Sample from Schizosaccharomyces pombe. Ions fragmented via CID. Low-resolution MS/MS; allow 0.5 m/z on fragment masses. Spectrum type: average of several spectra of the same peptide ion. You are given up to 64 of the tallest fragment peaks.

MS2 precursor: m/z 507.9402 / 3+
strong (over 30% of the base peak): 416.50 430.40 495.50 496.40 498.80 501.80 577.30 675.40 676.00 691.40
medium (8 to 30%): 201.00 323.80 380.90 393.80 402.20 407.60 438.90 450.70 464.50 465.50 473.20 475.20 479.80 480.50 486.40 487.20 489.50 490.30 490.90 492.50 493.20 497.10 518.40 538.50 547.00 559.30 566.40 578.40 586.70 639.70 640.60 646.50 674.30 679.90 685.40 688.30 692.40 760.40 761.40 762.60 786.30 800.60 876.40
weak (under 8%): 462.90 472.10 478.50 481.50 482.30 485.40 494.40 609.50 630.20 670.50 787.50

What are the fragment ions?
430.40 = y4, 577.30 = y5, 691.40 = y6, 762.60 = y7, 876.40 = y8, 438.90 = y8^2, 518.40 = b4, 646.50 = b5, 323.80 = b5^2, 760.40 = b6, 380.90 = b6^2, 416.50 = b7^2, 473.20 = b8^2, 547.00 = b9^2, 559.30 = y10^2 or y5-18, 688.30 = b12^2 or y12-18^2, 578.40 = y5 iso1, 692.40 = y6 iso1, 761.40 = b6 iso1

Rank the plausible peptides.
KFEIQNANFPSVK
Posterior probability: 0.99